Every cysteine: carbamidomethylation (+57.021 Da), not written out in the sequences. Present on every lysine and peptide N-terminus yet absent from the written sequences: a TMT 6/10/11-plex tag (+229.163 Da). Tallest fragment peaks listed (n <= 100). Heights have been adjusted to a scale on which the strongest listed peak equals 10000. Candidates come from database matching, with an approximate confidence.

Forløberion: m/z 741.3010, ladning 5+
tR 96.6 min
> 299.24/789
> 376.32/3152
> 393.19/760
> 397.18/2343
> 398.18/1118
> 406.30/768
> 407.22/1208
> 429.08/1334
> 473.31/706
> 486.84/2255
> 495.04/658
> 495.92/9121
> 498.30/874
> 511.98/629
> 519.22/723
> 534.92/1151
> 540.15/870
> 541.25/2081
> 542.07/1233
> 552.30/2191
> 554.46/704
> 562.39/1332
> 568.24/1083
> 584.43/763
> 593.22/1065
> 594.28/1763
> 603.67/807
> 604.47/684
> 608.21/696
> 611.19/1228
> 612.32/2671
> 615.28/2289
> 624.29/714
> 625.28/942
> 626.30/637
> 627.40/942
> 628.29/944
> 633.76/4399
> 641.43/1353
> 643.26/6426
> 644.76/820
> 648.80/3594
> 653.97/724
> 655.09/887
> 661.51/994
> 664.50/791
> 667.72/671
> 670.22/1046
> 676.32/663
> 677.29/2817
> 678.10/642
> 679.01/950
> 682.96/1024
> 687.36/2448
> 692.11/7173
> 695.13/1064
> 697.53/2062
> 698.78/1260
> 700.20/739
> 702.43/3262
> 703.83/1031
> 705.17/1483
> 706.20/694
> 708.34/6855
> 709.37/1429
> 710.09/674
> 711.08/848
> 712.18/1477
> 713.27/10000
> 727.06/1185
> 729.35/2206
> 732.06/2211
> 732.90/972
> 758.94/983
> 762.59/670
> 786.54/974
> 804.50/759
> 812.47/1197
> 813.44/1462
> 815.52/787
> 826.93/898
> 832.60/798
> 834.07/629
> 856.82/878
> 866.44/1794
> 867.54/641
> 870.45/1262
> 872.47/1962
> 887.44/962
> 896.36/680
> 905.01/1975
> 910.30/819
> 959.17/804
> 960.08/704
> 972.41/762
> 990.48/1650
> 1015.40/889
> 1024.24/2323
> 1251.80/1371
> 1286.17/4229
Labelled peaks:
y1 +K: 376.32
y2 +W: 562.39
y3 +D: 677.29
y6 +PSE: 990.48
y6 2+: 495.92
y7 2+ +I: 552.30
b1 +Y: 393.19
b2 +F: 540.15
b5 +DTN: 870.45
b12 2+: 910.30
y6-H2O: 972.41
b18-H3PO4 2+: 1251.80
a3: 627.40
y8 2+ or b8 2+: 633.76
y3 M+1: 678.10
Assignment: YFDTNS[Phospho]EVEEES[Phospho]EEDEDYIPSEDWK
Confidence: medium
Not ruled out: YFDT[Phospho]NSEVEEES[Phospho]EEDEDYIPSEDWK (very low)
The peaks do not settle the modification site.

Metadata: organism=Homo sapiens. The sample: strain: HEK293T; material: cells; extract: phosphopeptide enrichment (Fe-NTA); fraction: 3. Enzyme used for proteolysis: trypsin. The instrument was Orbitrap Fusion Lumos, and the fragmentation method was CID. Low-resolution MS/MS; allow 0.5 m/z on fragment masses.